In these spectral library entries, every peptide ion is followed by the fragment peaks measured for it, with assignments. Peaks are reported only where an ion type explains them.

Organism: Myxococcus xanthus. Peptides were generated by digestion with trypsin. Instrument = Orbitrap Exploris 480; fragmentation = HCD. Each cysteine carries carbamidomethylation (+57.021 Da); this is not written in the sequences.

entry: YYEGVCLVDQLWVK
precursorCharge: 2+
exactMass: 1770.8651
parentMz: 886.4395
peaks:
265.118 Th, 2.7 [int. YE-CO]
274.122 Th, 4.0 [int. CL]
286.139 Th, 6.8 [int. EGV]
293.113 Th, 11.8 [int. YE]
299.139 Th, 100.0 [a2]
317.128 Th, 3.6 [int. GVC]
327.134 Th, 45.2 [b2]
350.135 Th, 13.4 [int. YEG]
357.177 Th, 4.3 [int. DQL]
373.189 Th, 4.7 [int. VCL]
432.261 Th, 22.0 [y3]
449.203 Th, 9.0 [int. YEGV]
456.177 Th, 9.2 [b3]
456.247 Th, 2.7 [int. LVDQ]
488.220 Th, 3.1 [int. CLVD]
513.195 Th, 14.6 [b4]
543.255 Th, 4.5 [int. DQLW]
545.345 Th, 10.7 [y4]
580.807 Th, 3.2 [y9^2]
584.272 Th, 14.8 [a5]
612.264 Th, 5.7 [b5]
656.378 Th, 3.2 [y5-NH3]
673.404 Th, 14.5 [y5]
723.375 Th, 2.3 [y12^2]
788.430 Th, 30.8 [y6]
877.438 Th, 2.6 [p-H2O^2]
877.937 Th, 3.1 [p-H2O^2 isotope]
1000.583 Th, 24.1 [y8]
1143.582 Th, 6.7 [y9-NH3]
1160.612 Th, 68.0 [y9]
1259.682 Th, 9.9 [y10]
1299.667 Th, 2.2 [y11-NH3]
1316.704 Th, 34.9 [y11]
1427.739 Th, 4.6 [y12-H2O]
1445.752 Th, 23.8 [y12]
$$$$
Confidence: 0.99